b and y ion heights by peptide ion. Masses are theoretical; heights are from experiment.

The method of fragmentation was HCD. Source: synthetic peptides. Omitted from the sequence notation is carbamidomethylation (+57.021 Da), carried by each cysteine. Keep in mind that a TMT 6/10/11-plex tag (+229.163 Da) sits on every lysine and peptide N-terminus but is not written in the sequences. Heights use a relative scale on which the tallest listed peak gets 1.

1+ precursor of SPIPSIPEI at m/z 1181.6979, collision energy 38
261.145; 0.030 "y(2)"
317.202; 0.700 "b(1)"
358.197; 0.400 "y(3)"
414.255; 0.160 "b(2)"
471.281; 0.030 "y(4)"
527.339; 1.000 "b(3)"
624.392; 0.040 "b(4)"
655.366; 0.030 "y(6)"
711.424; 0.680 "b(5)"
824.508; 0.130 "b(6)"
1050.603; 0.010 "b(8)"

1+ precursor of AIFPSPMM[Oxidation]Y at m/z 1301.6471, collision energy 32
301.207; 0.320 "b(1)"
329.117; 0.090 "y(2)"
414.291; 0.710 "b(2)"
460.157; 0.030 "y(3)"
557.210; 0.270 "y(4)"
561.360; 1.000 "b(3)"
644.242; 0.040 "y(5)"
658.413; 0.070 "b(4)"
741.295; 0.150 "y(6)"
745.445; 0.380 "b(5)"
888.363; 0.070 "y(7)"
973.538; 0.130 "b(7)"
1120.573; 0.020 "b(8)"

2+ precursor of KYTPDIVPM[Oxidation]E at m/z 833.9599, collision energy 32
295.096; 0.260 "y(2)"
392.149; 1.000 "y(3)"
491.217; 0.030 "y(4)"
532.313; 0.860 "b(5)(2+)"
587.428; 0.130 "b(1)"
588.855; 0.380 "b(6)(2+)"
638.389; 0.260 "b(7)(2+)"
686.916; 0.020 "b(8)(2+)"
750.491; 0.080 "b(2)"
760.433; 0.010 "b(9)(2+)"
851.539; 0.140 "b(3)"
1063.619; 0.350 "b(5)"
1176.703; 0.270 "b(6)"
1275.771; 0.290 "b(7)"

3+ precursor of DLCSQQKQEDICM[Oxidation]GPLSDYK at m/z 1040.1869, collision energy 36
345.197; 0.348 "b(1)"
376.276; 0.288 "y(1)"
458.281; 0.121 "b(2)"
476.271; 0.030 "y(6)(2+)"
539.339; 0.742 "y(2)"
618.312; 0.091 "b(3)"
654.366; 0.167 "y(3)"
659.863; 0.121 "b(7)(2+)"
705.344; 0.061 "b(4)"
723.892; 0.121 "b(8)(2+)"
741.398; 0.227 "y(4)"
788.414; 0.197 "b(9)(2+)"
833.402; 0.091 "b(5)"
845.927; 1.000 "b(10)(2+)"
854.482; 0.061 "y(5)"
902.469; 0.197 "b(11)(2+)"
951.535; 0.212 "y(6)"
961.461; 0.121 "b(6)"
982.484; 0.182 "b(12)(2+)"
1008.556; 0.424 "y(7)"
1056.002; 0.030 "b(13)(2+)"
1084.513; 0.030 "b(14)(2+)"
1143.579; 0.045 "y(15)(2+)"
1251.125; 0.045 "y(17)(2+)"
1315.622; 0.045 "y(9)"
1318.719; 0.045 "b(7)"
1428.706; 0.045 "y(10)"
1690.847; 0.045 "b(10)"

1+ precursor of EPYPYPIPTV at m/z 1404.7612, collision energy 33
316.187; 0.590 "y(3)"
359.213; 0.730 "b(1)"
456.266; 0.190 "b(2)"
526.324; 0.190 "y(5)"
619.329; 1.000 "b(3)"
716.382; 0.150 "b(4)"
786.440; 0.180 "y(7)"
879.445; 0.940 "b(5)"
976.498; 0.170 "b(6)"
1046.556; 0.110 "y(9)"
1089.582; 0.460 "b(7)"

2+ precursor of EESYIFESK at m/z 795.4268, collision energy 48
359.213; 0.910 "b(1)"
376.276; 0.240 "y(1)"
463.308; 0.310 "y(2)"
488.255; 0.890 "b(2)"
575.287; 1.000 "b(3)"
592.350; 0.090 "y(3)"
738.351; 0.450 "b(4)"
739.419; 0.070 "y(4)"
851.435; 0.110 "b(5)"
998.503; 0.030 "b(6)"